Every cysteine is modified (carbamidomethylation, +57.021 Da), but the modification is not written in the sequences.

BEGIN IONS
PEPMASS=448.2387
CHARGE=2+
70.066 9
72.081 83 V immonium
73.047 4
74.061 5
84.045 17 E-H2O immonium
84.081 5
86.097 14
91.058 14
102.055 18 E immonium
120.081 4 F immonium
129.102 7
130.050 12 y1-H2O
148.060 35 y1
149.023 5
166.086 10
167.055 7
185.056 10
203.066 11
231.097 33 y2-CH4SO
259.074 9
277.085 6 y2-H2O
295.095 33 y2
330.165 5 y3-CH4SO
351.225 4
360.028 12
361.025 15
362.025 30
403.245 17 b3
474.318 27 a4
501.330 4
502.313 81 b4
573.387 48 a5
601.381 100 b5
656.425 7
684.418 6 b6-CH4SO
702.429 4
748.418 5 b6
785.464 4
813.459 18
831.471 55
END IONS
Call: RVFVVM(ox)E
P(correct): 99%
Competing matches: none close
Theoretical neutral mass: 894.4633 Da
Explained intensity: 67%
Backbone bonds with an ion: 4 of 6
Measured neutral mass: 894.463 Da

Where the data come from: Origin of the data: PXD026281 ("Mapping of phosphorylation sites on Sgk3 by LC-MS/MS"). Material from Homo sapiens was analysed. Sample conditions: strain: HEK 293T cells (expression host); material: purified recombinant Sgk3 protein; extract: GluC digest. The protease used was Glu-C. MS used: Q Exactive. Fragment peaks have been charge-reduced to 1+ wherever their charge could be determined.